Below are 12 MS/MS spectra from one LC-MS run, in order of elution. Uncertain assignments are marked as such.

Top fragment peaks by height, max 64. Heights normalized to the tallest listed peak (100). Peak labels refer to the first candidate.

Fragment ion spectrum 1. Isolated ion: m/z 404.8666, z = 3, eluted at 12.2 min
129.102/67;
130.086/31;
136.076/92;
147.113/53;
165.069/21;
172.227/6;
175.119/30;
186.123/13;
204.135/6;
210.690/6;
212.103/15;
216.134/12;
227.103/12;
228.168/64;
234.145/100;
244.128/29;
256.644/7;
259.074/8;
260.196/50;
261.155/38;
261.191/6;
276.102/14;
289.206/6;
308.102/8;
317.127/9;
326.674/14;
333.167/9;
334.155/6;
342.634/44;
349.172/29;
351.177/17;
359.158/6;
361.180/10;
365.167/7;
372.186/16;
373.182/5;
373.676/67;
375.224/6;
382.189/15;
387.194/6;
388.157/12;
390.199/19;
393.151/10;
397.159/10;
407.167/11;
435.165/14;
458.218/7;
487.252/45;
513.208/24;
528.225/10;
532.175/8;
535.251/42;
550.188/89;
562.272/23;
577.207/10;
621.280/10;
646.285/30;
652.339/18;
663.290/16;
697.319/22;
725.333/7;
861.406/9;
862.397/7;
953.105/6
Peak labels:
y1-H2O 129.10
y1-NH3 130.09
immonium Y 136.08
y1 147.11
a2 186.12
y2 204.14
y5++ 244.13
y3 261.16
b3-H2O 333.17
b3-NH3 334.16
b3 351.18
y4-H2O 372.19
y7-H2O++ 373.68
y4 390.20
y5 487.25
b5 562.27
b6 725.33
y8 861.41
Best hit: NVHPNYPEGGK selected as M+1 - near certain
Theoretical neutral mass: 1210.5731 Da | Matched intensity: 39% | Bond coverage: 7 of 10

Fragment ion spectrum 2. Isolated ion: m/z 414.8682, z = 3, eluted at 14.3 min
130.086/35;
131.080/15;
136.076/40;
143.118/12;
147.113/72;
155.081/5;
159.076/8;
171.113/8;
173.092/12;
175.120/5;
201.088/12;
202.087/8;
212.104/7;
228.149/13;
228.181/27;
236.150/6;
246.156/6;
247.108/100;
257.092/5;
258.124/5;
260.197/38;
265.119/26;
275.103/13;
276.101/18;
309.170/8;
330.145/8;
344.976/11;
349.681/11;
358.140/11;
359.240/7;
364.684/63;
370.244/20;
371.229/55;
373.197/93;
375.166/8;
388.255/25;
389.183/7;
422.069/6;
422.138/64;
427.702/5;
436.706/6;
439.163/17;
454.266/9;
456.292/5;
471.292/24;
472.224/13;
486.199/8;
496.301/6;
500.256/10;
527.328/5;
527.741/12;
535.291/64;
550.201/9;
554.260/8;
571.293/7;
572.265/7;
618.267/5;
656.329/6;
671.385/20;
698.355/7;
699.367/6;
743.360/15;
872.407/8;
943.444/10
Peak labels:
a2 143.12
b2 171.11
y1 175.12
y2 246.16
y3 359.24
y7-H2O++ 427.70
y7++ 436.71
y8++ 472.22
y4 496.30
y9-H2O++ 527.74
y10++ 572.27
y5 656.33
y6 743.36
y7 872.41
y8 943.44
Best hit: VAEAESC[+57.0215]HLAR - very likely
Theoretical neutral mass: 1241.5823 Da | Precursor mass error: +0.4 ppm | Matched intensity: 11% | Bond coverage: 10 of 10

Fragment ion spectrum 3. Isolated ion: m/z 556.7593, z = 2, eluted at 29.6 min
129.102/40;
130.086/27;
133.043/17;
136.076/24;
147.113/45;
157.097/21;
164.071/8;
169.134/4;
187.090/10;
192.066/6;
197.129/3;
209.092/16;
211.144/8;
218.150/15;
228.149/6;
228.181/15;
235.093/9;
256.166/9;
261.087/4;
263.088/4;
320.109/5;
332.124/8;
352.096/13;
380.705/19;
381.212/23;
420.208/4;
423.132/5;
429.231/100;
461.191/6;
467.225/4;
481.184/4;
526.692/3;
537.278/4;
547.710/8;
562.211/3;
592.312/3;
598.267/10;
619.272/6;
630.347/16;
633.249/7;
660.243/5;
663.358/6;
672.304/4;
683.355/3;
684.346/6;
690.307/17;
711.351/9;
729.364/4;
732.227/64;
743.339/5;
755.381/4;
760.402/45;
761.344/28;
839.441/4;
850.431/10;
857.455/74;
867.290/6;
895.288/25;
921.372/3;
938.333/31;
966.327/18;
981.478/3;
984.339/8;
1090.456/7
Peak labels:
y1-H2O 129.10
y1-NH3 130.09
immonium Y 136.08
y1 147.11
a2 235.09
b2 263.09
b3 320.11
y4 420.21
b5-H2O 562.21
y6 630.35
y8 850.43
y9 981.48
Best hit: MMGYPLSEGK - near certain
Theoretical neutral mass: 1111.5042 Da | Precursor mass error: -0.1 ppm | Matched intensity: 20% | Bond coverage: 6 of 9

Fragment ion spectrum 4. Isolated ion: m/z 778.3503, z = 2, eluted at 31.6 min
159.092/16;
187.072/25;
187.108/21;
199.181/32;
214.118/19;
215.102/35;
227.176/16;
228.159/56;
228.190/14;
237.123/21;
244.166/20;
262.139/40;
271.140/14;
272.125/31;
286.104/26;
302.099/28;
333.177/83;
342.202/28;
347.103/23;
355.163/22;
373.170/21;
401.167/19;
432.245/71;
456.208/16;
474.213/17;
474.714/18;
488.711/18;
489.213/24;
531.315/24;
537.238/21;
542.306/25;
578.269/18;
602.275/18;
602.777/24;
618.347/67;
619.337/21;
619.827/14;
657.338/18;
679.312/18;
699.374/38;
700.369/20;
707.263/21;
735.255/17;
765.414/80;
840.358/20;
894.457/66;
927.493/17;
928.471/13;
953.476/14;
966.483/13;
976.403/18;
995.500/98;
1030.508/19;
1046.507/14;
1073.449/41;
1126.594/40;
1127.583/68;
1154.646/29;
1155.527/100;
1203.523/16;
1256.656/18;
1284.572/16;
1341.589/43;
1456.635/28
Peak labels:
int GE 187.07
a2 187.11
b2 215.10
y2 262.14
b3 272.13
int N[+0.9840]GE 302.10
y3 333.18
int GEC[+57.0215] 347.10
a4 373.17
b4 401.17
y4 432.25
y5 531.32
y10++ 578.27
y6 618.35
y7 765.41
y8 894.46
y9 995.50
y10 1155.53
y11 1284.57
y12 1341.59
y13 1456.64
Best hit: VN[+0.9840]GEC[+57.0215]TEFSVVADK - near certain
Theoretical neutral mass: 1554.6872 Da | Precursor mass error: -0.7 ppm | Matched intensity: 49% | Bond coverage: 12 of 13

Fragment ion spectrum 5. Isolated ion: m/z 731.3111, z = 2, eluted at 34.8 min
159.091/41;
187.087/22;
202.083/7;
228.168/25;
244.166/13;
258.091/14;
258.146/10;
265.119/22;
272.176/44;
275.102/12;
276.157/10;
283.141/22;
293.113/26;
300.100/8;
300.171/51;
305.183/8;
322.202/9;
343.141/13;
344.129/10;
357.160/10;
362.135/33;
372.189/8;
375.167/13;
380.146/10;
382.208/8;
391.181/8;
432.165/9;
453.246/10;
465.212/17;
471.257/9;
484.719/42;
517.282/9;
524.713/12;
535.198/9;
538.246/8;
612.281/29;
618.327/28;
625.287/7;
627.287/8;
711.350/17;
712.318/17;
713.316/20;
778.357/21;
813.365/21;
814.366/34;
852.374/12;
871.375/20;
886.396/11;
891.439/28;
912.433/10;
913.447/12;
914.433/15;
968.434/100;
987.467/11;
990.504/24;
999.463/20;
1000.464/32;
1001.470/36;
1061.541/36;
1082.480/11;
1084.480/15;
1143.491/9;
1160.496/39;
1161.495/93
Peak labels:
a2 265.12
b2-H2O 275.10
b2 293.11
y3 305.18
int PC[+57.0215]V 357.16
b3-H2O 362.14
b3 380.15
y4 465.21
y8++ 484.72
y5 612.28
y6 711.35
y7 871.38
y8 968.43
y9 1082.48
Best hit: [+27.9949]-TYSNPC[+57.0215]VFC[+57.0215]SAK - very likely
Theoretical neutral mass: 1460.6064 Da | Precursor mass error: +0.8 ppm | Matched intensity: 27% | Bond coverage: 8 of 11

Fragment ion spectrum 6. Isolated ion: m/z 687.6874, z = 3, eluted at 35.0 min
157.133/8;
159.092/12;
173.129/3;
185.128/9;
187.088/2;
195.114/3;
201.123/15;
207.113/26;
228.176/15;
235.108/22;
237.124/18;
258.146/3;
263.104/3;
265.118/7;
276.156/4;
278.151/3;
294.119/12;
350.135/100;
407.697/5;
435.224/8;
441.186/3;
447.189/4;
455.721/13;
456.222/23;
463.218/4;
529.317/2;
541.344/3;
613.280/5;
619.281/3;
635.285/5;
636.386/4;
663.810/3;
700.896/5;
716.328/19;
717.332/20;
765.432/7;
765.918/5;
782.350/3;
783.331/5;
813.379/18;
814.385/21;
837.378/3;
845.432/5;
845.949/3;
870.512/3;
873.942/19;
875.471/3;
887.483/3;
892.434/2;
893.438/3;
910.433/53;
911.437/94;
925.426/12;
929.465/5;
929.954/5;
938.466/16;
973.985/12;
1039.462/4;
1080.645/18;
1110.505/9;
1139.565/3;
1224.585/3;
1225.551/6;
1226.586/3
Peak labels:
a2 157.13
b2 185.13
y9++ 529.32
y11++ 636.39
y12++ 700.90
y13++ 765.43
y14++ 845.43
y15++ 873.94
y16-H2O++ 929.47
y16-NH3++ 929.95
y16++ 938.47
y17++ 973.99
Best hit: LAEGC[+57.0215]EETLVLIETGNRR selected as M+1 - very likely
Theoretical neutral mass: 2059.0368 Da | Matched intensity: 13% | Bond coverage: 8 of 17

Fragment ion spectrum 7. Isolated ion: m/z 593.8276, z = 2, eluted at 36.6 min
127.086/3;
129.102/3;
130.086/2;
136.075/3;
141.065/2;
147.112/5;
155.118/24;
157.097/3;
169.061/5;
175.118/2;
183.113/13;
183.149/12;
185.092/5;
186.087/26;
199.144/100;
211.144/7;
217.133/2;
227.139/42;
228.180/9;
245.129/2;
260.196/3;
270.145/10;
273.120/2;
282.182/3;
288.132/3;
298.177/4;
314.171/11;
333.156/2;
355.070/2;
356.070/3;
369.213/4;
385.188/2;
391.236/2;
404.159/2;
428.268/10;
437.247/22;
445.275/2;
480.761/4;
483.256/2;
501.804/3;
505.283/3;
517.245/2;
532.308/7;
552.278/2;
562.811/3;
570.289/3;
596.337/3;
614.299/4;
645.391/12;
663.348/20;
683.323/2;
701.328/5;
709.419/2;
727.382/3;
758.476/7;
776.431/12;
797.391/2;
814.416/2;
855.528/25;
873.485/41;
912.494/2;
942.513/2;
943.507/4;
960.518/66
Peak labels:
y1-H2O 129.10
y1-NH3 130.09
y1 147.11
int SP-CO 157.10
int PL-CO 183.15
int SP 185.09
a2 199.14
int PL 211.14
b2 227.14
int ML 245.13
y2 260.20
int ASN 273.12
int PLA 282.18
int SPL 298.18
b3 314.17
int SPLA 369.21
y3 391.24
int ASNM 404.16
y8++ 437.25
y9++ 480.76
int PLASN 483.26
y4 505.28
int PLASNM 614.30
y6 663.35
y7 776.43
y8 873.49
y9-H2O 942.51
y9 960.52
Best hit: [+26.0157]-TVSPLASNMLK - toss-up

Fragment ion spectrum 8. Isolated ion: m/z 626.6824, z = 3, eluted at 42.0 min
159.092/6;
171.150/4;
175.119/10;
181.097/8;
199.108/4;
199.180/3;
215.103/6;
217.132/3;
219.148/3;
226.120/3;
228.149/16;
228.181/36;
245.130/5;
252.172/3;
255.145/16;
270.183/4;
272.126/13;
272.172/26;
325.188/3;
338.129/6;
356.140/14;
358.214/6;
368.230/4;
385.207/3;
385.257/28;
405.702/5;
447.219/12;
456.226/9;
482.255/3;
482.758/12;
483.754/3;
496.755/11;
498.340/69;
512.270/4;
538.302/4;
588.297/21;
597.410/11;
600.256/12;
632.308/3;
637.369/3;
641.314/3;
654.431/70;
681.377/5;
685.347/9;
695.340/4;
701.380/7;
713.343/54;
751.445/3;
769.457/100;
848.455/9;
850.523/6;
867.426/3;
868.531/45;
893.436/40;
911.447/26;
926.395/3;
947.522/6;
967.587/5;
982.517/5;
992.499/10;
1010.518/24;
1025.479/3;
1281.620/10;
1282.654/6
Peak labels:
y1 175.12
int PT-H2O 181.10
int PT 199.11
int VD 215.10
int PF-CO 217.13
int PF 245.13
y2-NH3 255.15
int GVL 270.18
int VDG 272.13
y2 272.17
int PFL 358.21
y3-NH3 368.23
int DGVL 385.21
y3 385.26
y4 498.34
int PTVVD 512.27
y5 597.41
y6 654.43
y7-H2O 751.45
y7 769.46
y8-H2O 850.52
y8 868.53
y9 967.59
Best hit: ESHPFLPTVVDGVLLPR selected as M+2 - near certain
Theoretical neutral mass: 1875.0254 Da | Matched intensity: 52% | Bond coverage: 9 of 16

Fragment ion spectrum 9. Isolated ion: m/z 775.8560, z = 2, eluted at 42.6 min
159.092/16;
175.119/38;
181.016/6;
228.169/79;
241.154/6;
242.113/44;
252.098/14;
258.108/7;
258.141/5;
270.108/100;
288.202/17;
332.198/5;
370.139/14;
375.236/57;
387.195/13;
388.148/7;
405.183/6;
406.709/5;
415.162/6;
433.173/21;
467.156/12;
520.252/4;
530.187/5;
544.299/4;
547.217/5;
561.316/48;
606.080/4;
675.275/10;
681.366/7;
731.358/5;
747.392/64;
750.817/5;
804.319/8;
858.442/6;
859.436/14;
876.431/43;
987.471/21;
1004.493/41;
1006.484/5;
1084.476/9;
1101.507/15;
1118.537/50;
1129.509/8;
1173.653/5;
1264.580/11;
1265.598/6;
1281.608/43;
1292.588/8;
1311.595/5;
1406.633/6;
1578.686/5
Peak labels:
immonium W 159.09
y1 175.12
a2 242.11
b2-H2O 252.10
int QE 258.11
b2 270.11
y2 288.20
y3 375.24
a3 405.18
b3-H2O 415.16
b3 433.17
b4-NH3 530.19
b4 547.22
y4 561.32
b5 675.28
y5 747.39
b6 804.32
y6 876.43
y7-NH3 987.47
y7 1004.49
y8-NH3 1101.51
y8 1118.54
y9-NH3 1264.58
y9 1281.61
Best hit: [+26.0157]-ENYNQEWWSLR - very likely
Theoretical neutral mass: 1549.6950 Da | Precursor mass error: +1.6 ppm | Matched intensity: 73% | Bond coverage: 9 of 10

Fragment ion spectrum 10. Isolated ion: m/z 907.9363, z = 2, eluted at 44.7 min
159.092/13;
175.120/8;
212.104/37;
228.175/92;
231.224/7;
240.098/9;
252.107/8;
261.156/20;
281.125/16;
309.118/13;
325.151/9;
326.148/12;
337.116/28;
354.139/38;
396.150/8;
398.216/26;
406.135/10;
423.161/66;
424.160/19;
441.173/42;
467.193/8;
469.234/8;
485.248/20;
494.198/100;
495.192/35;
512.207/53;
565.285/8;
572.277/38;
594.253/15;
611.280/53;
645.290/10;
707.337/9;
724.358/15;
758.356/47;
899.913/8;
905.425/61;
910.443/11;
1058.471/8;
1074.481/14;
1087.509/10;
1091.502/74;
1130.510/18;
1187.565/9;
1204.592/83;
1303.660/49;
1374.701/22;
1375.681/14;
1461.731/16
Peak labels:
immonium W 159.09
a2 212.10
b2 240.10
int HN 252.11
y2 261.16
a3 326.15
b3-NH3 337.12
b3 354.14
y3 398.22
b4-H2O 423.16
b4 441.17
y4 485.25
b5-H2O 494.20
b5-NH3 495.19
b5 512.21
y5 572.28
b6-NH3 594.25
b6 611.28
b7-NH3 707.34
b7 724.36
y6 758.36
y7 905.43
b8 910.44
y8-NH3 1074.48
y8 1091.50
y9-NH3 1187.57
y9 1204.59
y10 1303.66
y11 1374.70
y12 1461.73
Best hit: [+27.9949]-NPNSAVLWFWSSHNK - likely

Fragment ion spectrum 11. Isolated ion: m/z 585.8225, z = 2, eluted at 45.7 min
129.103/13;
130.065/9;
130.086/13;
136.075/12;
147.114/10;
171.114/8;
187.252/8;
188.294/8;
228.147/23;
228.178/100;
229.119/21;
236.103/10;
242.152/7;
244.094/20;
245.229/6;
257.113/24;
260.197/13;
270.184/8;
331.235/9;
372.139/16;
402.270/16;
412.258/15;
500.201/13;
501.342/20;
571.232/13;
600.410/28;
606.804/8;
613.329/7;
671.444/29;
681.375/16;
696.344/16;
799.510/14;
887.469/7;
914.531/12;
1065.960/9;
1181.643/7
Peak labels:
y1-H2O 129.10
y1-NH3 130.09
y1 147.11
int AV 171.11
a2 229.12
int VAA 242.15
int DQ 244.09
b2 257.11
y2 260.20
int AVV 270.18
y3 331.24
b3 372.14
y4 402.27
b4 500.20
y5 501.34
b5 571.23
y6 600.41
y7 671.44
y8 799.51
y9 914.53
Best hit: [+27.9949]-DIDQAVVAALK - very likely
Theoretical neutral mass: 1169.6292 Da | Precursor mass error: +1.1 ppm | Matched intensity: 54% | Bond coverage: 9 of 10

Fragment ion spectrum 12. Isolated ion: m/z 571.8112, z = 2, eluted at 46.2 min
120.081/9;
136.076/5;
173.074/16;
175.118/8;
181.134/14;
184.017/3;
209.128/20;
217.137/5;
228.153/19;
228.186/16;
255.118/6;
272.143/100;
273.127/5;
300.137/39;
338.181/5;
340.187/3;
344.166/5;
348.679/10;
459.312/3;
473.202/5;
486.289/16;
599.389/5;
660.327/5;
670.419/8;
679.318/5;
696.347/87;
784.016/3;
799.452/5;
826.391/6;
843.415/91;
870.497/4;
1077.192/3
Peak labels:
b2-H2O 255.12
b2 273.13
b3 344.17
b4 473.20
y4 486.29
y6 670.42
y7 799.45
y8 870.50
Best hit: [+27.9949]-MIAEALPELK - toss-up

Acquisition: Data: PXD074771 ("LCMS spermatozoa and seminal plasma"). The sample analysed here came from Equus caballus. The sample: material: spermatozoa (semen pellet). Enzyme used for proteolysis: trypsin. MS instrument: Q Exactive HF | fragmentation: HCD.